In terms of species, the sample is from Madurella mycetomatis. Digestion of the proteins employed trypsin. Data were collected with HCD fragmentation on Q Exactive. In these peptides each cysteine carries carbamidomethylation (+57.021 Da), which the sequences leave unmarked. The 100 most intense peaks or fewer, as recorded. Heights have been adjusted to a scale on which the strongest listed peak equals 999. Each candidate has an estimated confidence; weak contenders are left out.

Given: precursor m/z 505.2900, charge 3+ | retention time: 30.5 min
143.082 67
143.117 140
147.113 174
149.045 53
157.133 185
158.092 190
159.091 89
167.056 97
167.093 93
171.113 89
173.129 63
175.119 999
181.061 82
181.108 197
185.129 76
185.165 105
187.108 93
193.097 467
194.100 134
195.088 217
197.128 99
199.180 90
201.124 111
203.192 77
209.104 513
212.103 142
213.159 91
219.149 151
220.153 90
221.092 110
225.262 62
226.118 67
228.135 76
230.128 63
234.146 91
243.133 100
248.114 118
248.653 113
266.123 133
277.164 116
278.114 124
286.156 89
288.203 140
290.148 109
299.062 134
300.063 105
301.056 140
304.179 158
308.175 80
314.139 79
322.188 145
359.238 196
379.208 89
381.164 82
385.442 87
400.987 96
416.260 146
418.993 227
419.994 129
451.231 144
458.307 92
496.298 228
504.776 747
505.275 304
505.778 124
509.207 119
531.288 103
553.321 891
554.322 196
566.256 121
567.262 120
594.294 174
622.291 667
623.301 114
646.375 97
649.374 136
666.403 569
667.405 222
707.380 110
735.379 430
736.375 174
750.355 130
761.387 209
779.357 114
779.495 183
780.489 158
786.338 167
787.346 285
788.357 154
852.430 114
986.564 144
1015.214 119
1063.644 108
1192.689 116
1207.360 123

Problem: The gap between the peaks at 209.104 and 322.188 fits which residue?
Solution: With a residue mass of 113.084, leucine or isoleucine (L/I) matches the gap of 113.084.

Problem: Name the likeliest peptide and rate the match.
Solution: HAIEGGGILIGHALR - secure

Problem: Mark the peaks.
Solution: 175.119 y1 | 553.321 y5 | 622.291 b7 | 666.403 y6 | 209.104 b2 | 735.379 b8 | 496.298 y4 | 667.405 y6 isotope | 195.088 internal GH | 181.108 a2 | 554.322 y5 isotope | 359.238 y3 | 158.092 y1-17 | 157.133 internal AI-28 | 779.495 y7 | 304.179 b3-18 | 322.188 b3 | 451.231 b4 | 288.203 y2 | 143.117 internal GI-28 | 649.374 y6-17 | 266.123 internal GHA | 1192.689 y12 | 277.164 y5^2+ | 248.653 y4^2+ | 707.380 a8 | 1063.644 y11 | 243.133 internal IE | 167.093 internal GH-28 | 379.208 internal IGHA | 171.113 internal GI | 185.129 internal AI | 228.135 internal GGI | 226.118 b4^2+

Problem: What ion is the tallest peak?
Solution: mz=175.119; ion=y1; description=the last residue (R), charge 1+

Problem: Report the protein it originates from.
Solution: Bifunctional solanapyrone synthase (MMYC01_202646, A0A175WCL1), residues 487 to 501.

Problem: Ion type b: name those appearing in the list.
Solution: b2, b3, b4, b7 and b8.

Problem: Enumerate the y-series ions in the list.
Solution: y1, y2, y3, y4, y5, y6, y7, y11 and y12.